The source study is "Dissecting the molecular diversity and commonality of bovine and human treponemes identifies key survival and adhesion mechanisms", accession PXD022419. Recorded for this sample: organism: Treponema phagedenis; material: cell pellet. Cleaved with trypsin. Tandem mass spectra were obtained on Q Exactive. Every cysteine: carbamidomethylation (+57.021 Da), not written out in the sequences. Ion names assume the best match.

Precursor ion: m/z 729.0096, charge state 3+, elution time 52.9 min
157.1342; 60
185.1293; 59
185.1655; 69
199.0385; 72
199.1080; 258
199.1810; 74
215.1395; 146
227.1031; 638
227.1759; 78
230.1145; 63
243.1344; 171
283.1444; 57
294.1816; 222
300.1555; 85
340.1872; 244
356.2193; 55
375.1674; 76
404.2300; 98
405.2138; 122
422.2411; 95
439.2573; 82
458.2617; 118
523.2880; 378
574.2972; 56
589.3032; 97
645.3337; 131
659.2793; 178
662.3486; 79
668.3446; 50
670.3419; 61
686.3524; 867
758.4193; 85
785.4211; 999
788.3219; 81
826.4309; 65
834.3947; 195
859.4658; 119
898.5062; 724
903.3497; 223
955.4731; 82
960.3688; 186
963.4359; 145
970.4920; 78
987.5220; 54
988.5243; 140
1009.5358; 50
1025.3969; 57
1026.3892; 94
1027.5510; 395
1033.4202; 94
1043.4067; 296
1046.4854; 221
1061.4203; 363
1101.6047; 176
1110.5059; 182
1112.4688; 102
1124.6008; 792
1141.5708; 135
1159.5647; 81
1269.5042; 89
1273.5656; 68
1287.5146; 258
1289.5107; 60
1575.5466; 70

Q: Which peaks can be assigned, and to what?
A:
199.1080  int. TP
215.1395  int. EI-CO
227.1031  int. PE
230.1145  int. TQ
243.1344  int. EI
294.1816  y2
340.1872  int. PEI
404.2300  y3-H2O
405.2138  y3-NH3
422.2411  y3
439.2573  int. PEIV
523.2880  y4
659.2793  b5
668.3446  y5-H2O
686.3524  y5
785.4211  y6
788.3219  b6
898.5062  y7
903.3497  b7
960.3688  b8
1009.5358  y8-H2O
1027.5510  y8
1033.4202  a9
1043.4067  b9-H2O
1061.4203  b9
1124.6008  y9
1269.5042  b11-H2O
1287.5146  b11

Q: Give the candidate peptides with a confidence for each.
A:
1. KWDNDEDGTPEIVYTQFK (confidence 0.99)

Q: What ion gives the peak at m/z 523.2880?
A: The annotation at m/z 523.2880 is y4, which stands for the last 4 residues (TQFK), charge 1+.

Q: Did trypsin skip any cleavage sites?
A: 1, on the C-terminal side of K1.

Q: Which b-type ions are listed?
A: b5, b6, b7, b8, b9 and b11.

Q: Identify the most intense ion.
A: The ion y6 gives the peak at m/z 785.4211; it corresponds to the last 6 residues (VYTQFK), charge 1+.